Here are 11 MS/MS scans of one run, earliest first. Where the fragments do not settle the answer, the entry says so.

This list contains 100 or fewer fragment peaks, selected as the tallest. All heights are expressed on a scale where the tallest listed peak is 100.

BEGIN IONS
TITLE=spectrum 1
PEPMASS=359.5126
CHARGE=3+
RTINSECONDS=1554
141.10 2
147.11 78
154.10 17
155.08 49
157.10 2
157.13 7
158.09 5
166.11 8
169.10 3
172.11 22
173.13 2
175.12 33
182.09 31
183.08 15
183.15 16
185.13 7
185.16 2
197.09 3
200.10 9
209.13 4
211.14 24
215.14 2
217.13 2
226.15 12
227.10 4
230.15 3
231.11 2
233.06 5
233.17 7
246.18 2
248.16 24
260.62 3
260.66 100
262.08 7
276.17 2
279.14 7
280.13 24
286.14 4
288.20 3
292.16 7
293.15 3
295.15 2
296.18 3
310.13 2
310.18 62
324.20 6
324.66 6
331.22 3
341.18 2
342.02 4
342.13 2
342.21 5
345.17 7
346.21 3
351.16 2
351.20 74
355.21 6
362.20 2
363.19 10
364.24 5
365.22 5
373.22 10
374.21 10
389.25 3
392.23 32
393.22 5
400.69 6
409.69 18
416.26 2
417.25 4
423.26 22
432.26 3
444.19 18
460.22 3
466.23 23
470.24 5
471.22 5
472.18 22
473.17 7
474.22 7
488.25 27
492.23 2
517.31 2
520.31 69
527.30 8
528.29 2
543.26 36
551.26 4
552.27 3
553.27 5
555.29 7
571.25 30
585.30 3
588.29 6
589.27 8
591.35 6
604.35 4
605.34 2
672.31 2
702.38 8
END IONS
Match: KPFDPEN[Deamidated]TK (very high)
Chemical formula: C48H73N11O17
Backbone bonds with an ion: 7 of 8
Assigned peaks: 147.11 = y1, 209.13 = b2-NH3, 226.15 = b2, 230.15 = y2-H2O, 248.16 = y2, 286.14 = y5-H2O^2, 295.15 = y5^2, 355.21 = b3-H2O, 363.19 = y3, 373.22 = b3, 470.24 = b4-H2O, 471.22 = b4-NH3, 474.22 = y4-H2O, 488.25 = b4, 492.23 = y4, 585.30 = b5

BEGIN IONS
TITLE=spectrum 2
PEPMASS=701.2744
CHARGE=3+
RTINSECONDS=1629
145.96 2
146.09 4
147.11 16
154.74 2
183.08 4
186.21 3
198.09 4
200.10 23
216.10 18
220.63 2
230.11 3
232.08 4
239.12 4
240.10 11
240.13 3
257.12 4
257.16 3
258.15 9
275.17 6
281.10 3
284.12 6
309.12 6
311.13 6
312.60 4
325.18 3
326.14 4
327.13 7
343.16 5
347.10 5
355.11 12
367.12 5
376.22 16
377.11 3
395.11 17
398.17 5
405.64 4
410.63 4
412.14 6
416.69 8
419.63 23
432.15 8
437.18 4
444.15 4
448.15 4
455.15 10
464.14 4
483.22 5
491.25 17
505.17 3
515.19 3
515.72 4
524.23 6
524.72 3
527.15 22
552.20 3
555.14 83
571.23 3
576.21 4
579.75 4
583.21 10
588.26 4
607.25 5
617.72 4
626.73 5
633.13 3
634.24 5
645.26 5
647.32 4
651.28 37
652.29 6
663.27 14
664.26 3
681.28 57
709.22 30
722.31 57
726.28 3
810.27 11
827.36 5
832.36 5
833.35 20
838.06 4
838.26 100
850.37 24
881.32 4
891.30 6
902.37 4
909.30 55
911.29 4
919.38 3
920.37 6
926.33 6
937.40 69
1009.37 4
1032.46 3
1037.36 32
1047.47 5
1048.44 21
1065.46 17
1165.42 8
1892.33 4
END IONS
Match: C[Pyro-carbamidomethyl]GGHC[Carbamidomethyl]PGEAQQSQAC[Carbamidomethyl]DTQK (moderate)
Assigned peaks: 147.11 = y1, 198.09 = int. QS-H2O, 200.10 = int. AQ, 216.10 = int. QS, 230.11 = int. TQ, 232.08 = int. AC[Carbamidomethyl], 257.12 = int. QQ, 257.16 = y2-H2O, 258.15 = y2-NH3, 275.17 = y2, 284.12 = int. PGE, 326.14 = y5^2, 347.10 = int. AC[Carbamidomethyl]D, 355.11 = b7^2, 376.22 = y3, 377.11 = int. C[Carbamidomethyl]DT, 395.11 = b4, 410.63 = b8-H2O^2, 412.14 = int. GGHC[Carbamidomethyl], 416.69 = y7-H2O^2, 419.63 = b8^2, 444.15 = int. C[Carbamidomethyl]PGE, 455.15 = b9^2, 483.22 = int. PGEAQ, 491.25 = y4, 505.17 = int. C[Carbamidomethyl]DTQ, 524.23 = y9-H2O^2, 524.72 = y9-NH3^2, 527.15 = a5, 555.14 = b5, 583.21 = b11^2, 588.26 = y10-H2O^2, 617.72 = b12-H2O^2, 626.73 = b12^2, 634.24 = y5-NH3, 651.28 = y5, 709.22 = b7, 722.31 = y6, 726.28 = b14^2, 810.27 = a8, 832.36 = y7-H2O, 833.35 = y7-NH3, 838.26 = b8, 850.37 = y7, 891.30 = b9-H2O, 909.30 = b9, 919.38 = y8-H2O, 920.37 = y8-NH3, 937.40 = y8, 1037.36 = b10, 1047.47 = y9-H2O, 1048.44 = y9-NH3, 1065.46 = y9, 1165.42 = b11

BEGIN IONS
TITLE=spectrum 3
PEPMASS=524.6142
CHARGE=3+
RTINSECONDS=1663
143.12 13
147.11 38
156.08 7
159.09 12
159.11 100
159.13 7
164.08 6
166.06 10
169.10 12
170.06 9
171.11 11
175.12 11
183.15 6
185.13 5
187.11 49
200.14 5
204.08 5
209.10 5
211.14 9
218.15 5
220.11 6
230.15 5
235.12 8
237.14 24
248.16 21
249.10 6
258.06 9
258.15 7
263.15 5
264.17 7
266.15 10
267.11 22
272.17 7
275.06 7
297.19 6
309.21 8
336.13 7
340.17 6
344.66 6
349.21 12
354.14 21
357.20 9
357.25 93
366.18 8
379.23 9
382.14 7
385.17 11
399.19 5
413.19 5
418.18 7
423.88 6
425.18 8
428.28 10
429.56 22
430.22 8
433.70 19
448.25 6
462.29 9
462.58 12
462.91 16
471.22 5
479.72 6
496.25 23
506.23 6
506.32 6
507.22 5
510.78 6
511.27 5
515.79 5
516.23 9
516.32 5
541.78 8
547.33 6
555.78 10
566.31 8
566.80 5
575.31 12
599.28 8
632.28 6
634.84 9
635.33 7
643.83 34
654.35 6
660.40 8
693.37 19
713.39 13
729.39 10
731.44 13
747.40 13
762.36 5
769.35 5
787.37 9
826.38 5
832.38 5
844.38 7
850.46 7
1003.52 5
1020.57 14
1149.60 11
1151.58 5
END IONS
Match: SVVHEGLHNHLTTK (very high)
Chemical formula: C68H110N22O21
Backbone bonds with an ion: 10 of 13
Assigned peaks: 147.11 = y1, 159.11 = a2, 169.10 = b2-H2O, 187.11 = b2, 230.15 = y2-H2O, 248.16 = y2, 349.21 = y3, 357.20 = y6^2, 366.18 = int. VHE, 429.56 = y11^3, 430.22 = b8^2, 462.29 = y4, 462.58 = y12^3, 462.91 = y12^3 iso1, 510.78 = y9^2, 555.78 = b10^2, 566.31 = y10-H2O^2, 566.80 = y10-NH3^2, 575.31 = y10^2, 634.84 = y11-H2O^2, 635.33 = y11-NH3^2, 643.83 = y11^2, 693.37 = y12^2, 713.39 = y6, 850.46 = y7, 1003.52 = y9-NH3, 1020.57 = y9, 1149.60 = y10

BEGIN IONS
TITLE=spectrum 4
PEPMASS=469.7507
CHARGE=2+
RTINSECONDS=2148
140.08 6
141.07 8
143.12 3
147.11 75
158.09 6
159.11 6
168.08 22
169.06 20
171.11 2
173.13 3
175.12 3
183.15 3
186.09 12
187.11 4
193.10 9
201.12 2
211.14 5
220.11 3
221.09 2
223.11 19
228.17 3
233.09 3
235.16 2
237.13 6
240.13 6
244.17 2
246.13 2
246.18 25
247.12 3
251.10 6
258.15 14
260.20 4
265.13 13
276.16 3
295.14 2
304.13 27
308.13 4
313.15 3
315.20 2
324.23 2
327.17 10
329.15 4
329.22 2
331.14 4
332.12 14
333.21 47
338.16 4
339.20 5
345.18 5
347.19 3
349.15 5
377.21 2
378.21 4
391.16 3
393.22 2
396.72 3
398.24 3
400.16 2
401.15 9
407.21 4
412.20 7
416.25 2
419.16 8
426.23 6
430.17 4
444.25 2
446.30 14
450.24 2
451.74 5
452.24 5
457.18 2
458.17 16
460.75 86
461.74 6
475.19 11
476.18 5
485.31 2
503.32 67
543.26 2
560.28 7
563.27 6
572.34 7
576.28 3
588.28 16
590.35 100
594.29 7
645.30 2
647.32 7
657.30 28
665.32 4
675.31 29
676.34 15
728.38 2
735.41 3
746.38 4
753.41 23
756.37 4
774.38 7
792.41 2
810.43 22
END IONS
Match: QGYSGLSVK (very high)
Chemical formula: C41H67N11O14
Backbone bonds with an ion: 8 of 8
Assigned peaks: 143.12 = int. GL-CO, 147.11 = y1, 158.09 = a2, 159.11 = int. SV-CO, 168.08 = b2-H2O, 169.06 = b2-NH3, 171.11 = int. GL, 173.13 = int. LS-CO, 186.09 = b2, 187.11 = int. SV, 193.10 = int. GY-CO, 201.12 = int. LS, 221.09 = int. GY, 223.11 = int. YS-CO, 228.17 = y2-H2O, 233.09 = int. YS-H2O, 240.13 = int. SGL-H2O, 246.18 = y2, 251.10 = int. YS, 258.15 = int. SGL, 308.13 = int. GYS, 315.20 = y3-H2O, 331.14 = b3-H2O, 332.12 = b3-NH3, 333.21 = y3, 345.18 = int. SGLS, 349.15 = b3, 377.21 = y7^2, 396.72 = y8-H2O^2, 419.16 = b4-NH3, 446.30 = y4, 460.75 = precursor-H2O^2, 475.19 = b5-H2O, 485.31 = y5-H2O, 503.32 = y5, 572.34 = y6-H2O, 588.28 = b6-H2O, 590.35 = y6, 675.31 = b7-H2O, 753.41 = y7, 774.38 = b8-H2O, 810.43 = y8

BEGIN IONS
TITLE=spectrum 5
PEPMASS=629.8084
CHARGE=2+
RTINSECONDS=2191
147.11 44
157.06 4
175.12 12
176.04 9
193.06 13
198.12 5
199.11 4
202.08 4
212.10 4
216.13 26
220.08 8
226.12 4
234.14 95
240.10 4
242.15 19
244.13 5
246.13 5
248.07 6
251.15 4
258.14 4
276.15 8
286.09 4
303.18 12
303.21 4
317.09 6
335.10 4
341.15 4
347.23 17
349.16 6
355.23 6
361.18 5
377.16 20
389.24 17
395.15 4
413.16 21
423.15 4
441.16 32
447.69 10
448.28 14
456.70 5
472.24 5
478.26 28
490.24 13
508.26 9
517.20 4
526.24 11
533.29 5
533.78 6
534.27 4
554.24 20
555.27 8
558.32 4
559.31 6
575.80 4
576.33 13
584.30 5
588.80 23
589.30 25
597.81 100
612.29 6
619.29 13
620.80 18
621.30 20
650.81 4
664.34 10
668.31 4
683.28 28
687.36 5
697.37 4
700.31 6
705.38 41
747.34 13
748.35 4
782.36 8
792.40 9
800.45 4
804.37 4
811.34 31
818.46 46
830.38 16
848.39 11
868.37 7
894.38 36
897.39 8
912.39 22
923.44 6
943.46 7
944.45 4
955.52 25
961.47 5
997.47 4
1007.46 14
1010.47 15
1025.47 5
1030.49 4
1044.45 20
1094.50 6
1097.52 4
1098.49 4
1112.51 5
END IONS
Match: [Formyl]-M[Oxidation]QHLEQTLSK (high)
Chemical formula: C52H87N15O19S
Backbone bonds with an ion: 9 of 9
Assigned peaks: 147.11 = y1, 176.04 = b1, 216.13 = y2-H2O, 234.14 = y2, 240.10 = b2-CH4SO, 251.15 = int. HL, 286.09 = b2-H2O, 347.23 = y3, 377.16 = b3-CH4SO, 413.16 = a3, 423.15 = b3-H2O, 441.16 = b3, 447.69 = b7-H2O^2, 448.28 = y4, 456.70 = b7^2, 472.24 = int. LEQT, 478.26 = y8^2, 490.24 = b4-CH4SO, 526.24 = a4, 533.29 = y9-H2O^2, 533.78 = y9-NH3^2, 554.24 = b4, 558.32 = y5-H2O, 559.31 = y5-NH3, 576.33 = y5, 597.81 = precursor-CH4SO^2, 619.29 = b5-CH4SO, 620.80 = precursor-H2O^2, 621.30 = precursor-NH3^2, 683.28 = b5, 687.36 = y6-H2O, 705.38 = y6, 747.34 = b6-CH4SO, 800.45 = y7-H2O, 811.34 = b6, 818.46 = y7, 848.39 = b7-CH4SO, 894.38 = b7-H2O, 912.39 = b7, 955.52 = y8, 961.47 = b8-CH4SO, 997.47 = a8, 1007.46 = b8-H2O, 1025.47 = b8, 1094.50 = b9-H2O, 1112.51 = b9

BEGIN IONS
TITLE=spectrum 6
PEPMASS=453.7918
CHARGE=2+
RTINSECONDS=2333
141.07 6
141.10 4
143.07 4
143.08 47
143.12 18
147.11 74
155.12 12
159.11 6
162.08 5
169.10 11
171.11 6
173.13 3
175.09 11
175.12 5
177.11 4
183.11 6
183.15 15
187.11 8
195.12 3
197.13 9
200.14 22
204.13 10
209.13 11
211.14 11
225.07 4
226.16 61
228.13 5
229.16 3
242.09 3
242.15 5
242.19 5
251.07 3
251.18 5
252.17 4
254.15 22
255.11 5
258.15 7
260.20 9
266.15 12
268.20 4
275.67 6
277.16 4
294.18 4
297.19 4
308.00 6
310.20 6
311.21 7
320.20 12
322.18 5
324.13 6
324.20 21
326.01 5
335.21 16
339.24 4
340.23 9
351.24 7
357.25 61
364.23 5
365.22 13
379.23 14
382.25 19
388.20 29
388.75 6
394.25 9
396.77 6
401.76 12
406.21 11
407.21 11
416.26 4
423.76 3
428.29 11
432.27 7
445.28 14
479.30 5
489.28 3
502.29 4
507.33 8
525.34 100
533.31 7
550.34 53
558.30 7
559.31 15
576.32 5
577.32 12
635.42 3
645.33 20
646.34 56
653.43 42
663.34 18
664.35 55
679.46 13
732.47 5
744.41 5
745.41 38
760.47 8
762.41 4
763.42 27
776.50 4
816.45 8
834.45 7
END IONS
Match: [Delta:H(2)C(2)]-NLKPAPIK (moderate)
Assigned peaks: 141.07 = b1, 147.11 = y1, 226.16 = a2, 242.19 = y2-H2O, 254.15 = b2, 260.20 = y2, 266.15 = int. PAP, 275.67 = b5^2, 297.19 = int. KPA, 324.20 = b6^2, 339.24 = y3-H2O, 357.25 = y3, 364.23 = b3-H2O, 365.22 = b3-NH3, 379.23 = int. PAPI, 382.25 = b3, 394.25 = int. KPAP, 445.28 = precursor-NH3^2, 479.30 = b4, 525.34 = y5, 550.34 = b5, 653.43 = y6, 760.47 = b7

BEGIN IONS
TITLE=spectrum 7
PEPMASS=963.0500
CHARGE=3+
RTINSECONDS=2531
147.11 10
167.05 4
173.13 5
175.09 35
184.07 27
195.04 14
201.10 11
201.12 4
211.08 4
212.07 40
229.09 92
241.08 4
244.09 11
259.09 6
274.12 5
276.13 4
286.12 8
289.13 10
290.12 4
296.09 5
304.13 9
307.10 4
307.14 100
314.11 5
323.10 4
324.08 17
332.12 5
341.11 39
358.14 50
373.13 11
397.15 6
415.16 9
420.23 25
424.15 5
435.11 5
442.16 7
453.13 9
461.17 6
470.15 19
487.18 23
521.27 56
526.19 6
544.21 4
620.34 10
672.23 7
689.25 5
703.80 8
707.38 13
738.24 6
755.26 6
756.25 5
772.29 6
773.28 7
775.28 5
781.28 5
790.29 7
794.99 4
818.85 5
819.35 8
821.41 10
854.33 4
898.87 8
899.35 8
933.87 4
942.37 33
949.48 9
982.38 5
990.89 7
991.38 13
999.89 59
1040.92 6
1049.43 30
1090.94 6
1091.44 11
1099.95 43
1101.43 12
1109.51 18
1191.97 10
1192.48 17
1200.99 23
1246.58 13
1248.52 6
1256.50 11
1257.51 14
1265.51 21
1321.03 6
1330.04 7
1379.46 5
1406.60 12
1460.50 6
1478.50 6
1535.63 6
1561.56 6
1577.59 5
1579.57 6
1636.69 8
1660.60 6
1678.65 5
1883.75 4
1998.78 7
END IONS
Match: NNEEW[Oxidation]TVDSC[Carbamidomethyl]TEC[Carbamidomethyl]HC[Carbamidomethyl]QNSVTIC[Carbamidomethyl]K (high)
Chemical formula: C113H175N35O46S4
Backbone bonds with an ion: 21 of 22
Assigned peaks: 147.11 = y1, 173.13 = int. TV-CO, 201.10 = a2, 201.12 = int. TV, 211.08 = b2-H2O, 212.07 = b2-NH3, 229.09 = b2, 241.08 = int. EE-H2O, 244.09 = int. NE, 259.09 = int. EE, 274.12 = int. IC[Carbamidomethyl], 276.13 = int. W[Oxidation]T-CO, 286.12 = int. W[Oxidation]T-H2O, 289.13 = y2-H2O, 290.12 = y2-NH3, 304.13 = int. W[Oxidation]T, 307.14 = y2, 314.11 = int. EW[Oxidation]-H2O, 332.12 = int. EW[Oxidation], 341.11 = b3-NH3, 358.14 = b3, 373.13 = int. NEE, 420.23 = y3, 461.17 = int. EEW[Oxidation], 470.15 = b4-NH3, 487.18 = b4, 521.27 = y4, 620.34 = y5, 672.23 = b5-NH3, 689.25 = b5, 703.80 = y11^2, 707.38 = y6, 772.29 = b6-H2O, 773.28 = b6-NH3, 790.29 = b6, 818.85 = y13^2, 819.35 = y13^2 iso1, 821.41 = y7, 898.87 = y14^2, 933.87 = y15-NH3^2, 942.37 = y15^2, 949.48 = y8, 990.89 = y16-H2O^2, 991.38 = y16-NH3^2, 999.89 = y16^2, 1040.92 = y17-NH3^2, 1049.43 = y17^2, 1090.94 = y18-H2O^2, 1091.44 = b9, 1099.95 = y18^2, 1109.51 = y9, 1191.97 = y19-H2O^2, 1192.48 = y19-NH3^2, 1200.99 = y19^2, 1246.58 = y10, 1256.50 = y20-H2O^2, 1265.51 = y20^2, 1321.03 = y21-H2O^2, 1330.04 = y21^2, 1406.60 = y11, 1535.63 = y12, 1636.69 = y13, 1883.75 = y15, 1998.78 = y16

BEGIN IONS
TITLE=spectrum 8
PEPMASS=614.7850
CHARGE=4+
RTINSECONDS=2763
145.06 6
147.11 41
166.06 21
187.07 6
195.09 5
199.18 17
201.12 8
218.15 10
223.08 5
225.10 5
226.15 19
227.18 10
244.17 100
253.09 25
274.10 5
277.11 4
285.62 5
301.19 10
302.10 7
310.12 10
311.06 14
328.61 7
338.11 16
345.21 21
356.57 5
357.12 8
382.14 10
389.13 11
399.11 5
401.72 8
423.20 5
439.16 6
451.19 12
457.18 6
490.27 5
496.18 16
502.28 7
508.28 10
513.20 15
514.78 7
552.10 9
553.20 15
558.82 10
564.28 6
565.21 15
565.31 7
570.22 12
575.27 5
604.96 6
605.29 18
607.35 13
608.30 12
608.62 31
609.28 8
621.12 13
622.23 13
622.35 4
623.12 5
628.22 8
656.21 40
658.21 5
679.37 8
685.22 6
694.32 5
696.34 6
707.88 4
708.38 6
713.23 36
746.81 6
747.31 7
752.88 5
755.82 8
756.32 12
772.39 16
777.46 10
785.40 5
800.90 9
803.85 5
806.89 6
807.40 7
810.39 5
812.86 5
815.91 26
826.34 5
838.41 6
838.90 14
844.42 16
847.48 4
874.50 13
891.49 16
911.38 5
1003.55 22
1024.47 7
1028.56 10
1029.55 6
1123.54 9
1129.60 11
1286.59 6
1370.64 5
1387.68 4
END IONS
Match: [Carbamidomethyl]-DHENC[Carbamidomethyl]ISGEDITHNGIVYTPK (very low); or DH[Carbamidomethyl]ENC[Carbamidomethyl]ISGEDITHNGIVYTPK (very low); or DHE[Carbamidomethyl]NC[Carbamidomethyl]ISGEDITHNGIVYTPK (very low); or DHENC[Carbamidomethyl]ISGE[Carbamidomethyl]DITHNGIVYTPK (very low)
Assigned peaks for the first candidate: 145.06 = a1, 147.11 = y1, 226.15 = y2-H2O, 244.17 = y2, 274.10 = int. SGE, 277.11 = b4^2, 302.10 = int. GED, 310.12 = b2, 345.21 = y3, 357.12 = b5^2, 389.13 = int. SGED, 439.16 = b3, 457.18 = b7^2, 490.27 = y4-H2O, 508.28 = y4, 514.78 = y9^2, 553.20 = b4, 565.31 = y10^2, 607.35 = y5, 679.37 = y12^2, 713.23 = b5, 772.39 = y14^2, 777.46 = y7, 806.89 = y15-H2O^2, 807.40 = y15-NH3^2, 815.91 = y15^2, 891.49 = y8, 1028.56 = y9, 1129.60 = y10

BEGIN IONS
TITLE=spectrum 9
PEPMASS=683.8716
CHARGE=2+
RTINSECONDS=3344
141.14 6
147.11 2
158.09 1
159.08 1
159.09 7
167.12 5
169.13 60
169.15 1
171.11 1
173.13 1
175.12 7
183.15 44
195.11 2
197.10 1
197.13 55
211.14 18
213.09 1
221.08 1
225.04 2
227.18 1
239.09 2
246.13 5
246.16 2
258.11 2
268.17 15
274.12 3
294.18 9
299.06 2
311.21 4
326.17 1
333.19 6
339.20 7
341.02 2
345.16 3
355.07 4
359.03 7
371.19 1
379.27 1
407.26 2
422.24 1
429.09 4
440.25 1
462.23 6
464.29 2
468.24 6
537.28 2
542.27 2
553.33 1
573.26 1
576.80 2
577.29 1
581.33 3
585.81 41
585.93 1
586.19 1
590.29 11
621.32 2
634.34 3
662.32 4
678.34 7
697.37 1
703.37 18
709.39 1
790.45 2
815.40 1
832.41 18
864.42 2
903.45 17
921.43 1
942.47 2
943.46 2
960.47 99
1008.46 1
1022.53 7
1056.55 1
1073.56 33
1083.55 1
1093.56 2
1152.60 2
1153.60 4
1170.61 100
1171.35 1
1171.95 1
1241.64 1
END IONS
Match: [Delta:H(2)C(2)]-VAPLGAELQESAR (moderate)
Assigned peaks: 158.09 = y1-NH3, 159.08 = int. SA, 169.13 = a2, 171.11 = int. LG, 175.12 = y1, 183.15 = int. PL-CO, 197.13 = b2, 211.14 = int. PL, 246.16 = y2, 258.11 = int. QE, 268.17 = int. PLG, 294.18 = b3, 333.19 = y3, 339.20 = int. APLG, 371.19 = int. ELQ, 379.27 = a4, 407.26 = b4, 462.23 = y4, 464.29 = b5, 468.24 = int. PLGAE, 537.28 = y10^2, 573.26 = y5-NH3, 576.80 = y11-H2O^2, 577.29 = y11-NH3^2, 581.33 = int. PLGAEL, 585.81 = y11^2, 590.29 = y5, 703.37 = y6, 832.41 = y7, 903.45 = y8, 942.47 = y9-H2O, 960.47 = y9, 1073.56 = y10, 1152.60 = y11-H2O, 1170.61 = y11, 1241.64 = y12

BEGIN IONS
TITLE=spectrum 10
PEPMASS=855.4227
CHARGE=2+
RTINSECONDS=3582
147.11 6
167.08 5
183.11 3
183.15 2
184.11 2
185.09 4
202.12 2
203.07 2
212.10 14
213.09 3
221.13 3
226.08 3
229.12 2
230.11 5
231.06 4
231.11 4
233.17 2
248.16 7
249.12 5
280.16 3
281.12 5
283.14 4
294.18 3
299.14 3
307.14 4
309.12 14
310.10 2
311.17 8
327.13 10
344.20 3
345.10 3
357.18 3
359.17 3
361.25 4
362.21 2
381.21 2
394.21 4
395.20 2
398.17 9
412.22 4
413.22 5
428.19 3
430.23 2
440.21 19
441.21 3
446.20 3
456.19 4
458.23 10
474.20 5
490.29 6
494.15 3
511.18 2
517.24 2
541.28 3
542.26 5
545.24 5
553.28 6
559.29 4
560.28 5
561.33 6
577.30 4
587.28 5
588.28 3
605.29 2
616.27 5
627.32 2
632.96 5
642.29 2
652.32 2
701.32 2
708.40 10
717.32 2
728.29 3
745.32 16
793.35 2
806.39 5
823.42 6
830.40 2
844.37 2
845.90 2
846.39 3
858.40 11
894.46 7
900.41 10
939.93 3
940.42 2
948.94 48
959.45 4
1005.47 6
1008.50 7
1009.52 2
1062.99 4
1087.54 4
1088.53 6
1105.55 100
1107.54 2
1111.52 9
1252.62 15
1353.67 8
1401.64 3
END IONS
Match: [Formyl]-LSQTFPNADFAEITK (moderate); or LS[Formyl]QTFPNADFAEITK (very low)
Assigned peaks for the first candidate: 147.11 = y1, 184.11 = int. PN-CO, 202.12 = int. QT-CO, 212.10 = int. PN, 221.13 = int. TF-CO, 229.12 = b2, 230.11 = int. QT, 231.11 = int. TF-H2O, 248.16 = y2, 249.12 = int. TF, 283.14 = int. PNA, 357.18 = b3, 359.17 = int. FPN, 361.25 = y3, 398.17 = int. PNAD, 430.23 = a4, 440.21 = b4-H2O, 458.23 = b4, 490.29 = y4, 545.24 = int. PNADF, 553.28 = y10^2, 561.33 = y5, 577.30 = a5, 587.28 = b5-H2O, 605.29 = b5, 616.27 = int. PNADFA, 708.40 = y6, 806.39 = y7-NH3, 823.42 = y7, 894.46 = y8, 1008.50 = y9, 1087.54 = y10-H2O, 1088.53 = y10-NH3, 1105.55 = y10, 1252.62 = y11, 1353.67 = y12

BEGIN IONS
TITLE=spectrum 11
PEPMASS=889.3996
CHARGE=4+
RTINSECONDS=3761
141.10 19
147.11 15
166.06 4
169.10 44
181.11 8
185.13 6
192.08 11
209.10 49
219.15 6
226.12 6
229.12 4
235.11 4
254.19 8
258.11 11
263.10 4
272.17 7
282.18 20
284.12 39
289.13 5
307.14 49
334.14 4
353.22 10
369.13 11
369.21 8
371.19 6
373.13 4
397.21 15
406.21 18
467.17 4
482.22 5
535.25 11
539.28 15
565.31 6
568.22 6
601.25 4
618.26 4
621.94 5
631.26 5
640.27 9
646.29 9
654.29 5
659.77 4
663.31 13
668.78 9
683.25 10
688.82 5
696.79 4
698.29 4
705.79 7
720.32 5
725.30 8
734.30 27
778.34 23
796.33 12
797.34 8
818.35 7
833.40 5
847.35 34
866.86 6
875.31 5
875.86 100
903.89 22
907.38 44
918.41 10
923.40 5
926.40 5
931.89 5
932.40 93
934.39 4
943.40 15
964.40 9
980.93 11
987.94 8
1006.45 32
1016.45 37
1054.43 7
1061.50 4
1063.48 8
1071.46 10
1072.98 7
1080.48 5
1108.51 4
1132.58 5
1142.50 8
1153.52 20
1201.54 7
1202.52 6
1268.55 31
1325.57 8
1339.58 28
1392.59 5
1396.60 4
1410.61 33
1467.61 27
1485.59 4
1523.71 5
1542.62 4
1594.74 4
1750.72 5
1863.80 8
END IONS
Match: AHC[Carbamidomethyl]LSEVEH[Carbamidomethyl]DTMPADLPAIAADFVEDQEVC[Carbamidomethyl]K (low); or AHC[Carbamidomethyl]LSEVEHD[Carbamidomethyl]TMPADLPAIAADFVEDQEVC[Carbamidomethyl]K (very low)
Assigned peaks for the first candidate: 141.10 = int. PA-CO, 147.11 = y1, 169.10 = int. PA, 181.11 = a2, 185.13 = int. AI, 209.10 = b2, 229.12 = int. EV, 235.11 = int. DF-CO, 258.11 = int. QE, 263.10 = int. DF, 282.18 = int. LPA, 284.12 = int. PAD, 289.13 = y2-H2O, 307.14 = y2, 334.14 = int. ADF, 353.22 = int. PAIA, 369.13 = b3, 371.19 = int. IAAD, 397.21 = int. PADL, 406.21 = y3, 482.22 = b4, 535.25 = y4, 539.28 = int. PAIAAD, 618.26 = b10^2, 621.94 = b16^3, 646.29 = y5-NH3, 654.29 = b17^3, 659.77 = b11-H2O^2, 663.31 = y5, 668.78 = b11^2, 698.29 = b6, 725.30 = b12-H2O^2, 734.30 = b12^2, 778.34 = y6, 818.35 = b14^2, 866.86 = b15-H2O^2, 875.86 = b15^2, 907.38 = y7, 923.40 = b16-H2O^2, 926.40 = b8, 932.40 = b16^2, 980.93 = b17^2, 1006.45 = y8, 1016.45 = b18^2, 1072.98 = b19^2, 1108.51 = b20^2, 1153.52 = y9, 1201.54 = b22^2, 1268.55 = y10, 1339.58 = y11, 1467.61 = b12, 1523.71 = y13, 1594.74 = y14, 1750.72 = b15, 1863.80 = b16

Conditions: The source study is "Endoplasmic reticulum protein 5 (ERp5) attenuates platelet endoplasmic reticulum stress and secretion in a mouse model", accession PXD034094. Sampled organism(s): Mus musculus. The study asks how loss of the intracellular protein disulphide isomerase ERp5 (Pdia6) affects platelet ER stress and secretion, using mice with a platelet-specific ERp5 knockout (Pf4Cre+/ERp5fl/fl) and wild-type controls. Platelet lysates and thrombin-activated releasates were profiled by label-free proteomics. Sample conditions: genotype: wild type; material: platelet releasate; treatment: thrombin 0.5 U/ml; time: 5 min; sex: male. The proteins had been digested by trypsin. Note that the data were acquired on Q Exactive HF with HCD fragmentation.